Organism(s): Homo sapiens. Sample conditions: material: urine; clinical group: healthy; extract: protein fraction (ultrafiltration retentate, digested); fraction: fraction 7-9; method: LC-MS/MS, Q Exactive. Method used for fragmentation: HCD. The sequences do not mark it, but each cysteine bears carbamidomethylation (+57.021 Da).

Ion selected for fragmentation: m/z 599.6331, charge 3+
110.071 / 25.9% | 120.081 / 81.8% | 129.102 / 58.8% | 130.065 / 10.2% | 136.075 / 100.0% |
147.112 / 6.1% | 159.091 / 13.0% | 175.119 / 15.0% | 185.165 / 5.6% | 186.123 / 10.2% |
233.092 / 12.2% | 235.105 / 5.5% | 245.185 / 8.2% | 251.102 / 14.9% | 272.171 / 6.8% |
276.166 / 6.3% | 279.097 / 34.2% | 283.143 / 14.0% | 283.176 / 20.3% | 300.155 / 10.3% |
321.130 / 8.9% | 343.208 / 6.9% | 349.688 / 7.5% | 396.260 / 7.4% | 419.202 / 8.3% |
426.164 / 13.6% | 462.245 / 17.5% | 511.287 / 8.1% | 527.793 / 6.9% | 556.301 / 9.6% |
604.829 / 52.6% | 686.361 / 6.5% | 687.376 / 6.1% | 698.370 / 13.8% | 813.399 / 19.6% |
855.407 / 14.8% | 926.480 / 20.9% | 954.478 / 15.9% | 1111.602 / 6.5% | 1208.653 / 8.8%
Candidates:
* YDFYPGKIDVHWTR [99%]
Mods: none
Elemental formula: C86H117N21O22
Calculated mass: 1795.8682 Da
Error: +5.2 ppm
Share of listed intensity explained: 74%
Species: Homo sapiens
Observed mass: 1795.877 Da
Order taken from the database: Y1-D2
Ions assigned:
y1: 175.119
y2: 276.166
y3: 462.245
y4(2+): 300.155
y5: 698.370
y5(2+): 349.688
y6: 813.399
y7: 926.480
y8(2+): 527.793
y9: 1111.602
y9(2+): 556.301
y10: 1208.653
y10(2+): 604.829
y11(2+): 686.361
b2: 279.097
b3: 426.164
a2: 251.102
internal GK: 186.123
internal PGK: 283.176
internal PGKI: 396.260
internal PGKID: 511.287
immonium H: 110.071
immonium F: 120.081
immonium Y: 136.075
immonium W: 159.091